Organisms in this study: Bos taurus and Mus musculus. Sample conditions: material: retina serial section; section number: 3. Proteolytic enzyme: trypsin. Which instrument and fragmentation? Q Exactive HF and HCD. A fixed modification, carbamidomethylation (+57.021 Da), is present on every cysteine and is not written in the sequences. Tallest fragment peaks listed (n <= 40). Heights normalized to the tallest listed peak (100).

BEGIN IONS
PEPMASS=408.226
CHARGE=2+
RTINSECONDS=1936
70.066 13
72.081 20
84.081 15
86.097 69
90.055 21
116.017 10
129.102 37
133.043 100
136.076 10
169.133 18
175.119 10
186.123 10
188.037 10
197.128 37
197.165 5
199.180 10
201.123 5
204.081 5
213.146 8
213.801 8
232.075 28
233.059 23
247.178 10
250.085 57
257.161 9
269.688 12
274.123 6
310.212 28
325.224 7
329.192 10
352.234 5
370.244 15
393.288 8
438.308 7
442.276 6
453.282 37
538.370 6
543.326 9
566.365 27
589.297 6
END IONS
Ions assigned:
- y1 +A, 90.055
- y2 +C, 250.085
- b3 +AGK, 257.161
- b5 +PV, 453.282
- b6 +I, 566.365
- y2-H2O, 232.075
- a6, 538.370
- internal PVI, 310.212
- internal KPV, 325.224
- internal KPVI, 438.308
- immonium P, 70.066
- immonium V, 72.081
- immonium K-NH3, 84.081
- immonium L/I, 86.097
- immonium C(cam), 133.043
Top hit: AGKPVICA, probability 95%
PTMs: only the fixed ones
Molecular formula: C35H62N10O10S
Theoretical neutral mass: 814.4371 Da
Share of listed intensity explained: 60%
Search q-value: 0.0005
Residues the ladder does not order: A1-K3, P4-V5